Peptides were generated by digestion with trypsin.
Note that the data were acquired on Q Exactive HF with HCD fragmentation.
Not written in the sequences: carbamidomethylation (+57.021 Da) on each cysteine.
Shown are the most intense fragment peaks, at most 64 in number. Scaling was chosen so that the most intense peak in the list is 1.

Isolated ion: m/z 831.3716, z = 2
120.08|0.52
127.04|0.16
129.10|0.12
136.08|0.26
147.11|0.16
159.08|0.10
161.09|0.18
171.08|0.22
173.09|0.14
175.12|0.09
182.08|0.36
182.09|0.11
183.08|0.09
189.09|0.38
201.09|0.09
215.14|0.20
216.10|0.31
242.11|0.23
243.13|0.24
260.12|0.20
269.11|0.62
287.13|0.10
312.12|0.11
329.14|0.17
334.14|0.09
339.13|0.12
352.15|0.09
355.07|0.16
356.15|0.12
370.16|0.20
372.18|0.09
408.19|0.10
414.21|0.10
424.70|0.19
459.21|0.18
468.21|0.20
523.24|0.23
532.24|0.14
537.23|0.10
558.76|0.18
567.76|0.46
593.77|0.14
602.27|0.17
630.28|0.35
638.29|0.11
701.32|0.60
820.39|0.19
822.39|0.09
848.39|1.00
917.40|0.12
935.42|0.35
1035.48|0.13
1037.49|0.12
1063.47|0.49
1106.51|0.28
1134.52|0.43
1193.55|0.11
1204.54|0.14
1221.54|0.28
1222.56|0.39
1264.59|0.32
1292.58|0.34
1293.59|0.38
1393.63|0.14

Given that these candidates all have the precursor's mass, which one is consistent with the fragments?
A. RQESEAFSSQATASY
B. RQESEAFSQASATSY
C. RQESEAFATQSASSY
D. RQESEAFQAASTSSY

(B)
The b and y ion matches total 11 for A, 17 for B, 8 for C and 8 for D.

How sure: very strong, 99%
Peak identities: {"120.08": "immonium F", "136.08": "immonium Y", "159.08": "internal-AS", "161.09": "internal-TS-CO", "171.08": "internal-TS-H2O", "173.09": "internal-AT", "182.08": "y1", "183.08": "internal-EA-H2O", "189.09": "internal-TS", "201.09": "internal-EA", "216.10": "internal-SQ", "242.11": "internal-SAT-H2O", "260.12": "internal-SAT", "269.11": "y2", "287.13": "internal-SQA", "352.15": "y3-H2O", "370.16": "y3", "414.21": "b3", "424.70": "b7++", "459.21": "b8-H2O++", "468.21": "b8++", "523.24": "b9-H2O++", "532.24": "b9++", "558.76": "b10-H2O++", "567.76": "b10++", "602.27": "b11-H2O++", "630.28": "b5", "701.32": "b6", "820.39": "a7", "848.39": "b7", "917.40": "b8-H2O", "935.42": "b8", "1035.48": "a9", "1063.47": "b9", "1106.51": "a10", "1134.52": "b10", "1193.55": "a11", "1221.54": "b11", "1222.56": "b11 isotope", "1264.59": "a12", "1292.58": "b12", "1293.59": "b12 isotope", "1393.63": "b13"}